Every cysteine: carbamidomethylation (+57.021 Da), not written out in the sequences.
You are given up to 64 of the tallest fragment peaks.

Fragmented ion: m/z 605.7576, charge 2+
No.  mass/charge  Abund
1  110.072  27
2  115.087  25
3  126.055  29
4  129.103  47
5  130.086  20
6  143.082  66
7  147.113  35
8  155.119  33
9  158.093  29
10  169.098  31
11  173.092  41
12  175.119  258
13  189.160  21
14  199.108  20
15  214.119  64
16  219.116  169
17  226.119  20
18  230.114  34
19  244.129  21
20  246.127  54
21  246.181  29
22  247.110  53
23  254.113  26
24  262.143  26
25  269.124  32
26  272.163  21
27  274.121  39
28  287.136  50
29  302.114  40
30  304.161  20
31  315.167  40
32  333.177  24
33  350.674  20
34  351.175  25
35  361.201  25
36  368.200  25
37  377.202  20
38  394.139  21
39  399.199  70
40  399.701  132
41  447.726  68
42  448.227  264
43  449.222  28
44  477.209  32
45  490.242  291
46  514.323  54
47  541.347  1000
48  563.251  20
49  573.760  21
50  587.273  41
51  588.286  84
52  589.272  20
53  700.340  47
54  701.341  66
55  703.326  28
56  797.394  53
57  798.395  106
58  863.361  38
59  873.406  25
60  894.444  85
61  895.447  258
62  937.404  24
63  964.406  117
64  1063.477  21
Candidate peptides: {"M[Oxidation]VTCDGPTADK": "highly likely"}
Molecular formula: C47H79N13O20S2 | Mass error: +0.1 ppm | Intensity explained: 14% | Cleavages seen: 7 of 10 | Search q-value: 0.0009 | Source protein: Protein zwilch (ZWILCH, A0A8V0YY18) | Residues: 169-179 | Specificity: one end was not made by the enzyme | Residues whose order the peaks leave open: D5-T8
Peak annotations: 129.103 -> y1-H2O; 130.086 -> y1-NH3; 147.113 -> y1; 219.116 -> a2; 244.129 -> y2-H2O; 247.110 -> b2; 262.143 -> y2; 315.167 -> y3-H2O; 333.177 -> y3; 573.760 -> precursor-CH4SO²⁺; 703.326 -> y7; 863.361 -> y8; 964.406 -> y9; 1063.477 -> y10

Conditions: Sample conditions: organism: Gallus gallus; fraction: high-pH fraction 7. Cleaved with trypsin. These are HCD spectra acquired on Q Exactive.